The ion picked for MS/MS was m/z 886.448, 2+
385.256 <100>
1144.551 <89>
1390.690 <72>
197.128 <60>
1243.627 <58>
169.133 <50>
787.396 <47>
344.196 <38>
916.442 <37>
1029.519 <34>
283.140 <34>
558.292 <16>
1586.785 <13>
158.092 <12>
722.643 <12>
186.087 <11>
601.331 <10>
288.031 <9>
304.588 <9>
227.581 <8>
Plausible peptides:
1. NAPVFVDLEGETDPLR, 0.99
Modifications: none | Calculated mass: 1770.8788 Da | Protein's organism: Saccharomyces cerevisiae | Stretches of unproven order: N1-A2, G10-E11, T12-D13, P14-R16
Matched peaks: y3 (385.256), y5 (601.331), y7 (787.396), y8 (916.442), y9 (1029.519), y10 (1144.551), y11 (1243.627), y12 (1390.690), y14 (1586.785), b2 (186.087), b3 (283.140), a2 (158.092), internal-PV-28 (169.133), internal-PV (197.128), internal-PVF (344.196), internal-PVFVD (558.292)

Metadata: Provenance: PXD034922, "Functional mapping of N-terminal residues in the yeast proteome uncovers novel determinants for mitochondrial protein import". Sample: Saccharomyces cerevisiae. Experimental condition: strain: BY4741; material: cells; genotype: MAK3-protein A tagged; treatment: bait Mak3p (NatC); extract: IgG affinity purification of translating ribosomes (sel-TRAP). Enzyme: trypsin. The mass spectrometer used was Q Exactive, with HCD as the fragmentation method.